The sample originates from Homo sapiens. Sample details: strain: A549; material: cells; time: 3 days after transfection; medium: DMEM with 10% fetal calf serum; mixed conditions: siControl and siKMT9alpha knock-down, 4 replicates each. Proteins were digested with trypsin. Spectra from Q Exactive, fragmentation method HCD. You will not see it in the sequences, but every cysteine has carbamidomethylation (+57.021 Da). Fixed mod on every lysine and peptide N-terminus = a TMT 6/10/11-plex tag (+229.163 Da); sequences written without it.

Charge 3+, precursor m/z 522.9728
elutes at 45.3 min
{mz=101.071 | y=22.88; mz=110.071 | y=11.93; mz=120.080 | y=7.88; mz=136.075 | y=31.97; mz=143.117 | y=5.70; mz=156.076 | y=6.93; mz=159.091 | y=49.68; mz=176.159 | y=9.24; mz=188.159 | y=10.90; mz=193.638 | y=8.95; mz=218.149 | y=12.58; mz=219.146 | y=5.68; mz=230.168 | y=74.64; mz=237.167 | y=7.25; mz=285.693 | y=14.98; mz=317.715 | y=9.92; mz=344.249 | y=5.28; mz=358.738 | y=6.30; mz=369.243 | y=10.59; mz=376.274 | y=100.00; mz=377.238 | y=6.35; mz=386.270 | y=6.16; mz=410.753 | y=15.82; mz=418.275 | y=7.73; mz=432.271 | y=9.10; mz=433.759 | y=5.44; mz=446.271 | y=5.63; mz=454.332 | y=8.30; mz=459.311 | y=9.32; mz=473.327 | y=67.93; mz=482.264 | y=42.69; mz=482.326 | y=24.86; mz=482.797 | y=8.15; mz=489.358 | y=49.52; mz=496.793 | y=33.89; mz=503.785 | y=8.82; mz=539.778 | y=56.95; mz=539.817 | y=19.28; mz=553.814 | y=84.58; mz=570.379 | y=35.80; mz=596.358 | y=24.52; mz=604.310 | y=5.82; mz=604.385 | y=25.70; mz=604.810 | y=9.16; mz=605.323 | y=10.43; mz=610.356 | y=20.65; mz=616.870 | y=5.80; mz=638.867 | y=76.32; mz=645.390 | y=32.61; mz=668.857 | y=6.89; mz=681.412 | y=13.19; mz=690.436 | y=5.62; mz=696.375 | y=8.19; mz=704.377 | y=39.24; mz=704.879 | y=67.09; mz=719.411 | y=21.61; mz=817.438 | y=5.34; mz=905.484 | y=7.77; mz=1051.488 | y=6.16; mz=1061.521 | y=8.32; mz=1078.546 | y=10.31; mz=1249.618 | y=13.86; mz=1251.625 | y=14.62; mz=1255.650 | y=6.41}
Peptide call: RLYWDDLK, 99%
Mods: only the fixed ones; Molecular formula: C68[13C]8H117N15[15N]2O18; Error: -0.4 ppm; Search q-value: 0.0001; Observed mass: 1565.897 Da
Ion assignments:
{mz=101.071 | y=22.88 | assignment=?; mz=110.071 | y=11.93 | assignment=?; mz=120.080 | y=7.88 | assignment=?; mz=136.075 | y=31.97 | assignment=immonium Y; mz=143.117 | y=5.70 | assignment=?; mz=156.076 | y=6.93 | assignment=?; mz=159.091 | y=49.68 | assignment=immonium W; mz=176.159 | y=9.24 | assignment=?; mz=188.159 | y=10.90 | assignment=?; mz=193.638 | y=8.95 | assignment=b1^2; mz=218.149 | y=12.58 | assignment=?; mz=219.146 | y=5.68 | assignment=?; mz=230.168 | y=74.64 | assignment=intact tag; mz=237.167 | y=7.25 | assignment=?; mz=285.693 | y=14.98 | assignment=?; mz=317.715 | y=9.92 | assignment=?; mz=344.249 | y=5.28 | assignment=?; mz=358.738 | y=6.30 | assignment=?; mz=369.243 | y=10.59 | assignment=?; mz=376.274 | y=100.00 | assignment=y1; mz=377.238 | y=6.35 | assignment=?; mz=386.270 | y=6.16 | assignment=b1; mz=410.753 | y=15.82 | assignment=?; mz=418.275 | y=7.73 | assignment=?; mz=432.271 | y=9.10 | assignment=?; mz=433.759 | y=5.44 | assignment=?; mz=446.271 | y=5.63 | assignment=?; mz=454.332 | y=8.30 | assignment=?; mz=459.311 | y=9.32 | assignment=?; mz=473.327 | y=67.93 | assignment=?; mz=482.264 | y=42.69 | assignment=b5^2; mz=482.326 | y=24.86 | assignment=b2-NH3; mz=482.797 | y=8.15 | assignment=?; mz=489.358 | y=49.52 | assignment=y2; mz=496.793 | y=33.89 | assignment=?; mz=503.785 | y=8.82 | assignment=?; mz=539.778 | y=56.95 | assignment=b6^2; mz=539.817 | y=19.28 | assignment=?; mz=553.814 | y=84.58 | assignment=?; mz=570.379 | y=35.80 | assignment=?; mz=596.358 | y=24.52 | assignment=?; mz=604.310 | y=5.82 | assignment=?; mz=604.385 | y=25.70 | assignment=y3; mz=604.810 | y=9.16 | assignment=?; mz=605.323 | y=10.43 | assignment=?; mz=610.356 | y=20.65 | assignment=?; mz=616.870 | y=5.80 | assignment=?; mz=638.867 | y=76.32 | assignment=?; mz=645.390 | y=32.61 | assignment=b3-NH3; mz=668.857 | y=6.89 | assignment=?; mz=681.412 | y=13.19 | assignment=?; mz=690.436 | y=5.62 | assignment=?; mz=696.375 | y=8.19 | assignment=?; mz=704.377 | y=39.24 | assignment=?; mz=704.879 | y=67.09 | assignment=?; mz=719.411 | y=21.61 | assignment=y4; mz=817.438 | y=5.34 | assignment=?; mz=905.484 | y=7.77 | assignment=y5; mz=1051.488 | y=6.16 | assignment=?; mz=1061.521 | y=8.32 | assignment=b6-NH3; mz=1078.546 | y=10.31 | assignment=b6; mz=1249.618 | y=13.86 | assignment=?; mz=1251.625 | y=14.62 | assignment=?; mz=1255.650 | y=6.41 | assignment=?}